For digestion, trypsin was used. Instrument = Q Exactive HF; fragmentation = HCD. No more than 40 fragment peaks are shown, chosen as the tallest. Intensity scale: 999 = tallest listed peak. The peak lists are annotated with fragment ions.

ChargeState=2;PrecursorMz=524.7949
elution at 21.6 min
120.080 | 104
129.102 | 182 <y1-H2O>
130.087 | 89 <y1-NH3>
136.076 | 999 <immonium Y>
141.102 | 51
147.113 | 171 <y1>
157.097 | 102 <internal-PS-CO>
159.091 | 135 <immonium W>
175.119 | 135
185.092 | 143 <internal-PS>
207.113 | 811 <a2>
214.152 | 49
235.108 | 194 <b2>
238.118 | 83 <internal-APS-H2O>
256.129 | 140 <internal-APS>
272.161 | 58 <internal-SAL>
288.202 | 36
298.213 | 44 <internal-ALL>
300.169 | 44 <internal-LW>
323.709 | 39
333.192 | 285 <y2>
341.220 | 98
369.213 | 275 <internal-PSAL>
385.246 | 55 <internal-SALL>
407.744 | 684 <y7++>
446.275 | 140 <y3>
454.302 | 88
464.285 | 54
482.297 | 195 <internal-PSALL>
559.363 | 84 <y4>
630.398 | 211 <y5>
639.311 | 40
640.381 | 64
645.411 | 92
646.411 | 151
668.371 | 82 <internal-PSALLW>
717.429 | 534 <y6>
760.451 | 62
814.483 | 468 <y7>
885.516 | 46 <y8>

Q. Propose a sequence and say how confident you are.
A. YAPSALLWK, probability 99%